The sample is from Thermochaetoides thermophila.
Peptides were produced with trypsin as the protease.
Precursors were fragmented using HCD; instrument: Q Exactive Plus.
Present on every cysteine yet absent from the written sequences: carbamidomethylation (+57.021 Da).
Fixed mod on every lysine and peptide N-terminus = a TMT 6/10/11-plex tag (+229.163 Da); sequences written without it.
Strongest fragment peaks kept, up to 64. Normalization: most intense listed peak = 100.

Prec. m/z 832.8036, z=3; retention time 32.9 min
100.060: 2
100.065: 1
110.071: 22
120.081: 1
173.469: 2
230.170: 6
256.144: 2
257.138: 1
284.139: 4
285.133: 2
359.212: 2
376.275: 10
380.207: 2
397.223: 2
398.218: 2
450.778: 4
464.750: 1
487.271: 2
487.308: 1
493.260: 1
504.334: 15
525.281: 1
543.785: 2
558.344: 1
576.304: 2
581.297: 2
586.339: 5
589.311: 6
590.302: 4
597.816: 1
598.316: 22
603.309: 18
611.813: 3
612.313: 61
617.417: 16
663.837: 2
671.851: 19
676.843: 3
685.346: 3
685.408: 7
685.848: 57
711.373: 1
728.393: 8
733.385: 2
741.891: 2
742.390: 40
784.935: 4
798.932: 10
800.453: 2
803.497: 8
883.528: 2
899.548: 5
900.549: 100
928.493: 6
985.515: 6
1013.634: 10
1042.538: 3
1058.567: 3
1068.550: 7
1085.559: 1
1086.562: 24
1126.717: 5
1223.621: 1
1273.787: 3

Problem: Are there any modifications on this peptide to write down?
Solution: No modification to report.

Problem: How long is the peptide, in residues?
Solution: 17 amino acid residues.

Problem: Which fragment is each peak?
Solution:
376.275 → y1 +K
504.334 → y2 +Q
617.417 → y3 +L
803.497 → y4 +W
900.549 → y5 +P
450.778 → y5^2+
1013.634 → y6 +I
1126.717 → y7 +L
1273.787 → y8 +F
359.212 → b1 +E
487.271 → b2 +Q
586.339 → b3 +V
685.408 → b4 +V
928.493 → b6 +NE
985.515 → b7 +G
1086.562 → b8 +T
1223.621 → b9 +H
612.313 → b9^2+
685.848 → b10^2+ +F
742.390 → b11^2+ +L
798.932 → b12^2+ +I
487.308 → y2-17
883.528 → y5-17
1068.550 → b8-18
603.309 → b9-18^2+
676.843 → b10-18^2+
733.385 → b11-18^2+
558.344 → a3
1058.567 → a8
256.144 → internal PW-28
257.138 → internal HF-28
284.139 → internal PW
285.133 → internal HF
397.223 → internal IPW
398.218 → internal HFL
525.281 → internal PWLQ
110.071 → imm H
120.081 → imm F
230.170 → tag ion

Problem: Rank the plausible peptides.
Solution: EQVVNEGTHFLIPWLQK
Assignment confidence: 99%

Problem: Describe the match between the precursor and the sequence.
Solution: Referenced to the computed m/z of 832.8054, the error is -2.1 ppm.